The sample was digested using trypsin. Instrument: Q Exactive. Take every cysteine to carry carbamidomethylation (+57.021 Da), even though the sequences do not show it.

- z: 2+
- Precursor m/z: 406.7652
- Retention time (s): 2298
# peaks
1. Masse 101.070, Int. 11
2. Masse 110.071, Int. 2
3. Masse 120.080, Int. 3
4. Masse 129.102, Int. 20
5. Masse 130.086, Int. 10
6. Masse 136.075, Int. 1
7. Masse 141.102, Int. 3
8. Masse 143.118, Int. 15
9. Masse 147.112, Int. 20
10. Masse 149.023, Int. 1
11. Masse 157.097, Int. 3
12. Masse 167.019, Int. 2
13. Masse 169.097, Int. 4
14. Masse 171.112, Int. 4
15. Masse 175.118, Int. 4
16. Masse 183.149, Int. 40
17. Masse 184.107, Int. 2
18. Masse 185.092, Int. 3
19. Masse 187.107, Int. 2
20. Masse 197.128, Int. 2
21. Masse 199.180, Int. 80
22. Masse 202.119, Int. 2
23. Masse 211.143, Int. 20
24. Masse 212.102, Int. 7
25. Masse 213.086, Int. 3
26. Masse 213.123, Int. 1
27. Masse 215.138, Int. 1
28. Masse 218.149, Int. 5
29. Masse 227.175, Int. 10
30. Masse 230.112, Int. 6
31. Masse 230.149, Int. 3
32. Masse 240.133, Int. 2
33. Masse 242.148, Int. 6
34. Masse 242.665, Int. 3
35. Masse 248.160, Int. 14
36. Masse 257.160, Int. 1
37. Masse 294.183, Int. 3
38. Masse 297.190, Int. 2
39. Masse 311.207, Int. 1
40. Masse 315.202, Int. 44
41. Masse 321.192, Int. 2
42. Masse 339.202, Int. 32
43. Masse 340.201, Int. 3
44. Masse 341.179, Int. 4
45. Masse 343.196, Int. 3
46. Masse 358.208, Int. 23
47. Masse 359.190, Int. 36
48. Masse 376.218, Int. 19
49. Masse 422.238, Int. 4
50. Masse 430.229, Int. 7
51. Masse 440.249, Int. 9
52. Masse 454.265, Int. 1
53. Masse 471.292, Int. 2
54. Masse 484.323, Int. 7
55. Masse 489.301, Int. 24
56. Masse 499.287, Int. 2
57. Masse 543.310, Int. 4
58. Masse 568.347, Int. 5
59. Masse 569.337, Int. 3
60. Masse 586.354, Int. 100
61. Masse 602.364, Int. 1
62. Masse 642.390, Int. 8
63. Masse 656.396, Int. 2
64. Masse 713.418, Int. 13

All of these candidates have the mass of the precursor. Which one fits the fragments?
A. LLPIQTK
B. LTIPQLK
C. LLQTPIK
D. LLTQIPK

(A)

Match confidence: confident
Peak labels: 147.112 -> y1, 248.160 -> y2, 376.218 -> y3, 489.301 -> y4, 586.354 -> y5, 227.175 -> b2, 129.102 -> y1-H2O, 130.086 -> y1-NH3, 230.149 -> y2-H2O, 358.208 -> y3-H2O, 359.190 -> y3-NH3, 471.292 -> y4-H2O, 568.347 -> y5-H2O, 199.180 -> a2, 183.149 -> internal LP-CO, 202.119 -> internal QT-CO, 211.143 -> internal LP, 212.102 -> internal QT-H2O, 230.112 -> internal QT, 242.148 -> internal IQ, 339.202 -> internal PIQ, 343.196 -> internal IQT, 440.249 -> internal PIQT, 101.070 -> immonium Q
Likely co-fragmented peptide: VGIIDPAK [z=2] - 157.097 -> b2, 218.149 -> y2, 315.202 -> y3, 430.229 -> y4, 543.310 -> y5, 656.396 -> y6, 713.418 -> y7